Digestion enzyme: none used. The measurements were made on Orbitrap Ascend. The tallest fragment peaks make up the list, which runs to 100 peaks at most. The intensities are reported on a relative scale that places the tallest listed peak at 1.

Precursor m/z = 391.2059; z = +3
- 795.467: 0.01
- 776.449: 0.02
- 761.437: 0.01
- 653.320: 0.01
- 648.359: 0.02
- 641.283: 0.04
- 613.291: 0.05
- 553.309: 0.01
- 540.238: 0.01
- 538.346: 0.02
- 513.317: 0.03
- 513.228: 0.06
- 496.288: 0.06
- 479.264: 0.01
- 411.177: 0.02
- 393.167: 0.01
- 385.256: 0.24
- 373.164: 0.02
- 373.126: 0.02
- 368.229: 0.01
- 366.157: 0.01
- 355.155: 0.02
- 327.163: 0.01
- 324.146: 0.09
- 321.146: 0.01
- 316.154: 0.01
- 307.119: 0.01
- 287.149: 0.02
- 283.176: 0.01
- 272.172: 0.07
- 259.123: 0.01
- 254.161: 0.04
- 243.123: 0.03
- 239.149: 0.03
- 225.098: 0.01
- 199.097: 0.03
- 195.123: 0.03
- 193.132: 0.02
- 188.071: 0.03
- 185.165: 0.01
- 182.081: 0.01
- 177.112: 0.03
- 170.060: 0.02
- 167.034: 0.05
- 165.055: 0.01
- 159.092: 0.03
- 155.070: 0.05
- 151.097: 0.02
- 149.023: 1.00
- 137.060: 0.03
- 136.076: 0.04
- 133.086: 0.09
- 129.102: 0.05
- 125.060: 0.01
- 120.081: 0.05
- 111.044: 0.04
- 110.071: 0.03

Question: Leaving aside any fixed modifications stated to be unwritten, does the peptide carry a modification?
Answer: No.

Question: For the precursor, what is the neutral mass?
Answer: Computed: 1170.596 Da. Method: (m/z − 1.00728) × 3.

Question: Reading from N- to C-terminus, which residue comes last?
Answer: Leucine or isoleucine, written L/I.

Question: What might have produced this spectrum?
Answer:
#1 WHSFTQPRL: 0.99

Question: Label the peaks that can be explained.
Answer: y3 +PRL (385.256); y3++ (193.132); y4 +Q (513.317); y6 +FT (761.437); b2 +WH (324.146); b3 +S (411.177); y3-NH3 (368.229); y4-NH3 (496.288); b3-H2O (393.167); b4-H2O (540.238); b5-H2O (641.283); b5-H2O++ (321.146); imm(H) (110.071); imm(F) (120.081); imm(W) (159.092)

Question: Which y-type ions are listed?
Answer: y3, y4 and y6.

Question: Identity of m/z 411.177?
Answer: Ion: b3. m/z: 411.177. Corresponds to the first 3 residues (WHS), charge 1+.

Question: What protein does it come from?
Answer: Desmocollin-2 (DSC2, Q02487), residues 826 to 834; it is shared, with other genes numbering 1.